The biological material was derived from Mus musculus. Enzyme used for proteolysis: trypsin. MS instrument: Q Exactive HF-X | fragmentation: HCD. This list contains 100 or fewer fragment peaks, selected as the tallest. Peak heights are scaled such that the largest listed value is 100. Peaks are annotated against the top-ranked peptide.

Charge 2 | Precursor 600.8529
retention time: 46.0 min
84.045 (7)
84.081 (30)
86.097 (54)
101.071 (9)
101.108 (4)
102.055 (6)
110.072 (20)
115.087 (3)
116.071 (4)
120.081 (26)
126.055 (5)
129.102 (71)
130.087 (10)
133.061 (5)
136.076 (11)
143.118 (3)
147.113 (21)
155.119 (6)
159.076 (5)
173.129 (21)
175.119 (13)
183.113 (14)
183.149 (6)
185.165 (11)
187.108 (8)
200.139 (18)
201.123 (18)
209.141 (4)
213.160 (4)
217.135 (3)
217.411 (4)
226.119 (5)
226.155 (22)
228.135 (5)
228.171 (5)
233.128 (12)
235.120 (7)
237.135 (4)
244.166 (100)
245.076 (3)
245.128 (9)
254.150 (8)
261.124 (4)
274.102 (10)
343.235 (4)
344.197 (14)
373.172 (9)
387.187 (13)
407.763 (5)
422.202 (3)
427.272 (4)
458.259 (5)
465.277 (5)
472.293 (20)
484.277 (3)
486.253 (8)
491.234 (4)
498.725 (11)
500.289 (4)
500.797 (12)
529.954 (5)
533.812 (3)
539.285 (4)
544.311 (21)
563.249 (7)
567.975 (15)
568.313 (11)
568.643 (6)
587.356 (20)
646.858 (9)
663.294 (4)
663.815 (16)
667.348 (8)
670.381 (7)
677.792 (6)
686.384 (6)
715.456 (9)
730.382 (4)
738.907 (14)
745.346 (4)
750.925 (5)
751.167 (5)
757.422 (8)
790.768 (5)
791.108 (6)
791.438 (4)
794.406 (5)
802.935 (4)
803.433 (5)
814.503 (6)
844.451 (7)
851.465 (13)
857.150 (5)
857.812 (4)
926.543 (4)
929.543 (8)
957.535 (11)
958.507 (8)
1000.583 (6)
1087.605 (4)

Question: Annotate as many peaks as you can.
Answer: 244.166 = y2, 129.102 = y1-H2O, 86.097 = immonium L/I, 84.081 = immonium K-NH3, 120.081 = immonium F, 226.155 = y2-H2O, 544.311 = y10^2+, 147.113 = y1, 173.129 = a2, 472.293 = y4-H2O, 587.356 = y5, 201.123 = b2, 344.197 = int PFV, 183.113 = b2-H2O, 387.187 = b4, 500.797 = y9^2+, 957.535 = b9, 130.087 = y1-NH3, 274.102 = int SAD, 373.172 = int SADV, 715.456 = y6, 254.150 = b3-H2O, 929.543 = y8, 486.253 = b5, 1000.583 = y9, 407.763 = y7^2+, 458.259 = a5, 465.277 = y8^2+, 101.108 = immonium K, 343.235 = y3, 1087.605 = y10

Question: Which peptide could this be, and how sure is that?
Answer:
1) LSADVKPFVPK (secure, 99%)

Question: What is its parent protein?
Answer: Selenocysteine insertion sequence-binding protein 2 (Secisbp2, Q3U1C4), residues 17 to 27.